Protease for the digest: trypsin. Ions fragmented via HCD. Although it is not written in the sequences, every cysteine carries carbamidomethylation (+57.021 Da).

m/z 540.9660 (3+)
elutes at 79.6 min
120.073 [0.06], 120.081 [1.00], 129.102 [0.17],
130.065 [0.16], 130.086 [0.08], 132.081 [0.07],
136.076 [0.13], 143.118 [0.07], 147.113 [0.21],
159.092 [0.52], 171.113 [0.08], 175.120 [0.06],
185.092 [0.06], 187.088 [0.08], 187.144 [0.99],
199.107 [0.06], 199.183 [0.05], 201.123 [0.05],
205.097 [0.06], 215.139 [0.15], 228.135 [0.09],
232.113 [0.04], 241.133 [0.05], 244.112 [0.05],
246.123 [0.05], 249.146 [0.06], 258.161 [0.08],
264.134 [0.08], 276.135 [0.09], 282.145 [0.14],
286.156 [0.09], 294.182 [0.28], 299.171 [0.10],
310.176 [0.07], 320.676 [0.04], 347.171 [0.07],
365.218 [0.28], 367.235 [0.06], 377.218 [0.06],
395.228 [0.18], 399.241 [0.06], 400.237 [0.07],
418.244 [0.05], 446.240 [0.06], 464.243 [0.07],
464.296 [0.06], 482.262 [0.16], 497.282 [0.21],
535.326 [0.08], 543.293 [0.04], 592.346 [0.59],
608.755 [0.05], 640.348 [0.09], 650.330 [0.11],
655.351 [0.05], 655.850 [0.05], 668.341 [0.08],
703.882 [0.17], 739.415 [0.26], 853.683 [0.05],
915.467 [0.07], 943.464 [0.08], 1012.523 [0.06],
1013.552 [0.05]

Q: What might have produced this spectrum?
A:
#1 TLPPSLSWFGAVAFK	99%

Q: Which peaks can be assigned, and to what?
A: immonium F = 120.08, y1-18 = 129.10, y1-17 = 130.09, internal AV-28 = 143.12, y1 = 147.11, immonium W = 159.09, internal AV = 171.11, internal PS = 185.09, a2 = 187.14, internal SL = 201.12, internal FG = 205.10, b2 = 215.14, internal GAV = 228.14, internal PPS-18 = 264.13, internal FGA = 276.14, internal PPS = 282.15, y2 = 294.18, internal GAVA = 299.17, y3 = 365.22, internal LPPS = 395.23, internal PPSLS = 482.26, y5 = 535.33, y6 = 592.35, y12^2 = 655.35, y12^2 isotope = 655.85, internal PPSLSW = 668.34, y13^2 = 703.88, y7 = 739.42, y9 = 1012.52

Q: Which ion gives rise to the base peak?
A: m/z: 120.081 | Ion: immonium F | Description: the immonium ion of phenylalanine

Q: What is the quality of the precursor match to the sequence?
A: The m/z should be 540.9643 in theory, so the error is +3.1 ppm.

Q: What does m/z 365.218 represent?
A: At m/z 365.218: y3, corresponding to the last 3 residues (AFK), charge 1+.

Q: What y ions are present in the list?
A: y1, y2, y3, y5, y6, y7, y9, y12 and y13.